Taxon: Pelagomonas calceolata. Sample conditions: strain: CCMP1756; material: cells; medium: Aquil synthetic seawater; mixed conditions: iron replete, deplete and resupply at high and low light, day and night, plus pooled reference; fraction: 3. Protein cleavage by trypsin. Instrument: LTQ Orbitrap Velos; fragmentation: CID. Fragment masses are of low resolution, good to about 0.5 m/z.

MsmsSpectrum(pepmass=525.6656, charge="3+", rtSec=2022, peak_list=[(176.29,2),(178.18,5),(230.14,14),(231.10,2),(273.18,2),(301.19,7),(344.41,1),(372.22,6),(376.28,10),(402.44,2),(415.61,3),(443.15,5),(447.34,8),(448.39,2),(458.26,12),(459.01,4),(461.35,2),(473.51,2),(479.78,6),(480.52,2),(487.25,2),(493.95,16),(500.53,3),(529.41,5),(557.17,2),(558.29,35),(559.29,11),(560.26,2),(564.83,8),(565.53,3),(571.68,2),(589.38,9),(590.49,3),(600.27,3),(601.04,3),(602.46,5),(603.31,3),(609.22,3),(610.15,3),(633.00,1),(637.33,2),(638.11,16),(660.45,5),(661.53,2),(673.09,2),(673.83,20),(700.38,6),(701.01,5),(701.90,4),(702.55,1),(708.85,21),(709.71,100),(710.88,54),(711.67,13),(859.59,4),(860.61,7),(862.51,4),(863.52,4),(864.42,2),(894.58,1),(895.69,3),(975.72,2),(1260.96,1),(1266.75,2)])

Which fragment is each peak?
y1 = 376.28, y2 = 447.34, y4 = 589.38, y5 = 660.45, y8^2+ = 602.46, y9^2+ = 638.11, b1 = 301.19, b2 = 372.22, b3 = 443.15, b4 = 558.29, b5^2+ = 458.26, b6^2+ = 493.95, b7^2+ = 529.41, b8^2+ = 564.83, b9^2+ = 600.27, a1 = 273.18, y2 isotope = 448.39, b4 isotope = 559.29, y4 isotope = 590.49, y5 isotope = 661.53

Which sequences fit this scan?
[+229.1629]-AAADK[+229.1629]AAAAK[+229.1629] [0.98]